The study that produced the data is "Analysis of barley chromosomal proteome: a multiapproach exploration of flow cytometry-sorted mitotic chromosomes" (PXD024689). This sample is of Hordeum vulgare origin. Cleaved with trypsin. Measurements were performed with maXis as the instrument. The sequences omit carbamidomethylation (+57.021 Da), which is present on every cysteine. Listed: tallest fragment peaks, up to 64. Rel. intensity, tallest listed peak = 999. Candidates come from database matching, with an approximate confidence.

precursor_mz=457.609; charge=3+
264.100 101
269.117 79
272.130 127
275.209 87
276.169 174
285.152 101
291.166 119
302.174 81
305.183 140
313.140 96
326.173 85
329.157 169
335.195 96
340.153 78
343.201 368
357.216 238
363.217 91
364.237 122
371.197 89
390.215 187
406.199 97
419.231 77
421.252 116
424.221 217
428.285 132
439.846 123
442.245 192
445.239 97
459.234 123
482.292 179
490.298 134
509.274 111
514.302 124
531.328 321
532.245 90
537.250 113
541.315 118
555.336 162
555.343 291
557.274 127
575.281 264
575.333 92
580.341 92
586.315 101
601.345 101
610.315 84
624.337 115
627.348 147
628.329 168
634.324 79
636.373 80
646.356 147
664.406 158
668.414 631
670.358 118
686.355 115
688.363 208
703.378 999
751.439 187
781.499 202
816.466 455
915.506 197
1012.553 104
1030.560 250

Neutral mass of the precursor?
1369.805 Da, found by subtracting 1.00728 from the m/z and multiplying the difference by 3.

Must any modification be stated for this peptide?
No modification to report.

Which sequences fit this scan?
VIKDVLGDRVEK
How sure: high, 99%

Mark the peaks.
329.157 GDR internal; 343.201 KDV internal; 357.216 y3-H2O; 514.302 y4-NH3; 531.328 y4; 636.373 y11++; 646.356 y5; 686.355 y6-NH3; 703.378 y6; 816.466 y7; 1012.553 y9-H2O; 1030.560 y9
Apparently also in the isolation window: MLILHGTK (2+), giving 305.183 y3; 442.245 y4; 668.414 y6; 781.499 y7